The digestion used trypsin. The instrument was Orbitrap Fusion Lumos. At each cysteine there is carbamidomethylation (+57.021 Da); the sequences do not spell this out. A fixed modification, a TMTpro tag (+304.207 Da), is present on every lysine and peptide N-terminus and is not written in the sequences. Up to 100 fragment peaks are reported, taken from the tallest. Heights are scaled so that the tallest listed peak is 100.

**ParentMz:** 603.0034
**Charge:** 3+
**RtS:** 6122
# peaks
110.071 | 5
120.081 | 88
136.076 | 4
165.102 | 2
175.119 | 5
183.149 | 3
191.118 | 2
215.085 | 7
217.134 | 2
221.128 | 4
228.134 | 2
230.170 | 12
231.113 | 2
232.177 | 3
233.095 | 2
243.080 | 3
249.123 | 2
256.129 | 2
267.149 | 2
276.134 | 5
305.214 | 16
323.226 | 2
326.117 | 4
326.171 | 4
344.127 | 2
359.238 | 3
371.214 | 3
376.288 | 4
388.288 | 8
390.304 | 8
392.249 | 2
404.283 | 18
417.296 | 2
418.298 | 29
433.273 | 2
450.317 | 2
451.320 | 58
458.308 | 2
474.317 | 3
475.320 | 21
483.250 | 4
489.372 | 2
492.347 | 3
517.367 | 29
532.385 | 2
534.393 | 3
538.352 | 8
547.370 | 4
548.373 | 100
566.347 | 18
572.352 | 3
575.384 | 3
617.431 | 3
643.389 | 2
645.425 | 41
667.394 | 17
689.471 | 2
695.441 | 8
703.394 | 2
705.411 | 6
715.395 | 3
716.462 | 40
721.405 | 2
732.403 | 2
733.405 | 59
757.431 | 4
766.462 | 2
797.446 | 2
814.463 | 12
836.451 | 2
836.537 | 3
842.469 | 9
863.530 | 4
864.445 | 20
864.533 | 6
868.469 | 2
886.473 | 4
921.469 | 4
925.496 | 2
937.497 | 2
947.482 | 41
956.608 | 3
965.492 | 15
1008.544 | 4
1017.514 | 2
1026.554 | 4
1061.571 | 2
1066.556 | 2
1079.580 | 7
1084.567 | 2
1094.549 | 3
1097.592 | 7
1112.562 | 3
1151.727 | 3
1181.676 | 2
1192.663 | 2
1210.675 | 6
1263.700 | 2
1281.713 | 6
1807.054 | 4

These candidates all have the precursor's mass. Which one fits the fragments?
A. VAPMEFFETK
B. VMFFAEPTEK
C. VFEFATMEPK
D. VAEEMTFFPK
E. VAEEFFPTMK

D; VAEEMTFFPK.

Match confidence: very high, 99%
Labelled peaks: [(120.081, "imm(F)"), (215.085, "internal-MT-H2O"), (221.128, "internal-TF-CO"), (231.113, "internal-TF-H2O"), (233.095, "internal-MT"), (249.123, "internal-TF"), (305.214, "whole tag"), (376.288, "a1+"), (404.283, "b1+"), (451.320, "y1+"), (475.320, "b2+"), (548.373, "y2+"), (695.441, "y3+"), (705.411, "a4+"), (715.395, "b4-H2O+"), (733.405, "b4+"), (836.451, "a5+"), (864.445, "b5+"), (937.497, "a6+"), (947.482, "b6-H2O+"), (965.492, "b6+"), (1084.567, "a7+"), (1094.549, "b7-H2O+"), (1112.562, "b7+")]
Further peaks fit a co-eluting peptide: LVQAFQFTDK/3 at m/z 602.35, with b2+ 517.367, y2+ 566.347, b3+ 645.425, y3+ 667.394, b4+ 716.462, y4+ 814.463, b5+ 863.530